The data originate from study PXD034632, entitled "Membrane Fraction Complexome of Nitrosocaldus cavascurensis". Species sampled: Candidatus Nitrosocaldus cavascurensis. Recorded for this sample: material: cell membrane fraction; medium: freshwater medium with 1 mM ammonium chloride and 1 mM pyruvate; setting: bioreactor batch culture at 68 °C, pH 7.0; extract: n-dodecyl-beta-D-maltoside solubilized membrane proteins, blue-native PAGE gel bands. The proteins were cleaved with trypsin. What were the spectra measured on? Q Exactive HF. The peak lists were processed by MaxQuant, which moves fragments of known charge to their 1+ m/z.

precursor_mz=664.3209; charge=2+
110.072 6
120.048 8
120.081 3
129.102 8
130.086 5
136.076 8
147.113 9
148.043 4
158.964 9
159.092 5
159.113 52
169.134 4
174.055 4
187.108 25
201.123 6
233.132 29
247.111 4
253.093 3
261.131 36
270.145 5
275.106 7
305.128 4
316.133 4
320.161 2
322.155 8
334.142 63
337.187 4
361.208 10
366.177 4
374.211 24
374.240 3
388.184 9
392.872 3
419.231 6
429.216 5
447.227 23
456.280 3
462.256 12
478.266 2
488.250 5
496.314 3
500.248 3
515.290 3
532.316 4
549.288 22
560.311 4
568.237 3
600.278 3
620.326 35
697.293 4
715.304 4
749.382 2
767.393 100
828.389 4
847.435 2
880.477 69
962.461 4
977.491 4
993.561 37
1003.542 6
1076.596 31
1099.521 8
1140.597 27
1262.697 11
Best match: DIHDSFIYW[Trp->Kynurenin]K, 0.40 / something unlisted, 0.60
Precursor neutral mass: 1326.627 Da
Ions assigned: 147.11 y1; 337.19 y2; 500.25 y3; 847.44 y6; 962.46 y7; 1099.52 y8; 366.18 b3; 568.24 b5; 715.30 b6; 828.39 b7; 129.10 y1-H2O; 130.09 y1-NH3; 320.16 y2-NH3; 697.29 b6-H2O; 201.12 a2; 110.07 immonium H; 120.08 immonium F; 136.08 immonium Y; 159.09 immonium W